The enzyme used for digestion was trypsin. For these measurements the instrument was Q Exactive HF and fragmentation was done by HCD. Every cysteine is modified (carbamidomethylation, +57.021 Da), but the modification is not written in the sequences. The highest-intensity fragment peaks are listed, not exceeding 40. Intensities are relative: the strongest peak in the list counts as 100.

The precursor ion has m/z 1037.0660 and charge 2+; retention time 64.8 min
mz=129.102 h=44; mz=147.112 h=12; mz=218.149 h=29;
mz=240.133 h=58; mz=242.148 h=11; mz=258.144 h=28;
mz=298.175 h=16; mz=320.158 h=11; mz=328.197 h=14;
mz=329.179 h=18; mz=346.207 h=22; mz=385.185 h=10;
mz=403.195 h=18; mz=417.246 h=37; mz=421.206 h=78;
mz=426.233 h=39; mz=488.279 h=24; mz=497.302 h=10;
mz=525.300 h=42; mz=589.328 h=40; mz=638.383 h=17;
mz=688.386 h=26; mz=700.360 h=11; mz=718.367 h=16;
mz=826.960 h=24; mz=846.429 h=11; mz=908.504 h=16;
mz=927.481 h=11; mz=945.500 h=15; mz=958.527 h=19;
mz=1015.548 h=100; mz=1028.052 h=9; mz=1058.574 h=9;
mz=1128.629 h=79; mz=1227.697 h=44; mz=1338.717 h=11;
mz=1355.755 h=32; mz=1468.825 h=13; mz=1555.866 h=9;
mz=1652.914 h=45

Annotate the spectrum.
129.10 -> y(1)-18, 147.11 -> y(1), 218.15 -> y(2), 240.13 -> b(2)-18, 242.15 -> internal LQ, 258.14 -> b(2), 298.18 -> internal PSL, 328.20 -> y(3)-18, 329.18 -> y(3)-17, 346.21 -> y(3), 403.20 -> b(3)-18, 417.25 -> y(4), 421.21 -> b(3), 426.23 -> internal PSLQ, 488.28 -> y(5), 525.30 -> internal PSLQV, 589.33 -> y(6), 638.38 -> internal PSLQVI, 688.39 -> y(7), 700.36 -> b(6)-18, 718.37 -> b(6), 826.96 -> y(17)(2+), 846.43 -> b(7), 908.50 -> y(18)(2+), 927.48 -> b(8)-18, 945.50 -> b(8), 958.53 -> y(10), 1015.55 -> y(11), 1028.05 -> precursor-18(2+), 1058.57 -> b(9), 1128.63 -> y(12), 1227.70 -> y(13), 1338.72 -> y(14)-17, 1355.76 -> y(14), 1468.83 -> y(15), 1555.87 -> y(16), 1652.91 -> y(17)

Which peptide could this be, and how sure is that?
EKYPSLQVIGGNVVTAAQAK
Estimated probability: 99%

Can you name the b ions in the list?
b2, b3, b6, b7, b8 and b9.